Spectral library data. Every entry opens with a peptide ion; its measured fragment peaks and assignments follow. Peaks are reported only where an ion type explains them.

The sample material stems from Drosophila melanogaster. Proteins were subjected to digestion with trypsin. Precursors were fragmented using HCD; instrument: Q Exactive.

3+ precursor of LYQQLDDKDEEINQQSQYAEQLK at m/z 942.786
101.071 762 imm(Q)
129.102 344 y1-H2O
130.086 158 y1-NH3
136.076 908 imm(Y)
147.113 362 y1
216.098 146 QS internal
243.109 232 NQ internal
249.160 795 a2
257.124 363 QQ internal
260.197 266 y2
277.154 316 b2
292.129 253 YQ internal
329.146 148 AEQ internal
370.246 174 y3-H2O
371.229 179 y3-NH3
388.255 291 y3
405.213 271 b3
517.299 337 y4
533.273 217 b4
588.335 520 y5
646.354 154 b5
689.305 140 b11²⁺
751.398 556 y6
862.432 187 y7-NH3
879.458 230 y7
966.488 999 y8
1077.522 216 y9-NH3
1094.545 334 y9
1205.579 159 y10-NH3
1336.648 252 y11
1377.615 306 b11
Assignment confidence: 99%

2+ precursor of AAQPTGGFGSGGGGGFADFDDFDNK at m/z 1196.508
101.071 999 imm(Q)
115.087 259 a2
120.081 388 imm(F)
129.102 396 y1-H2O
130.086 112 y1-NH3
143.081 385 b2
147.113 217 y1
171.112 139 PT-CO internal
199.107 170 PT internal
200.102 132 AQ internal
226.118 299 QP internal
238.118 120 PTG-H2O internal
243.145 119 a3
244.128 155 y2-NH3
256.129 113 PTG internal
261.155 659 y2
263.101 123 DF internal
271.139 316 b3
313.150 188 PTGG internal
376.182 306 y3
378.129 146 DFD internal
460.220 134 PTGGF internal
493.154 138 DFDD internal
523.250 395 y4
638.276 396 y5
753.303 292 y6
900.371 416 y7
1015.398 266 y8
1061.444 210 y22²⁺
1061.937 301 y22²⁺+i
1086.433 218 y9
1518.606 192 y15
1605.634 109 y16
1662.673 173 y17
Assignment confidence: 99%

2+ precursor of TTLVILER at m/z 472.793
175.107 360 a2
175.119 719 y1
185.092 466 b2-H2O
185.164 278 LV-CO internal
187.144 297 TL-CO internal
197.128 125 TL-H2O internal
199.180 550 IL-CO internal
203.102 436 b2
213.159 217 LV internal
215.138 264 TL internal
227.175 503 IL internal
243.133 188 LE internal
287.134 131 y2-NH3
298.175 401 b3-H2O
400.218 136 y3-NH3
417.245 306 y3
530.329 972 y4
629.397 999 y5
742.480 877 y6
Assignment confidence: 99%

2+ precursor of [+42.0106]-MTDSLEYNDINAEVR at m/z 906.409
136.076 297 imm(Y)
146.063 235 a1
173.128 189 SL-CO internal
174.058 433 b1
175.119 484 y1
186.087 111 NA internal
201.123 239 SL internal
217.082 338 TD internal
243.133 106 LE internal
257.095 144 b2-H2O
274.187 548 y2
275.106 264 b2
286.103 999 TDS-H2O internal
304.114 345 TDS internal
372.122 344 b3-H2O
390.132 252 b3
403.231 208 y3
459.154 827 b4-H2O
474.267 207 y4
477.165 425 b4
572.236 321 b5-H2O
588.311 420 y5
701.394 582 y6
816.422 296 y7
930.464 665 y8
1093.528 998 y9
1204.559 150 y10-H2O
1205.553 163 y10-NH3
1222.570 788 y10
1335.654 205 y11
Assignment confidence: 99%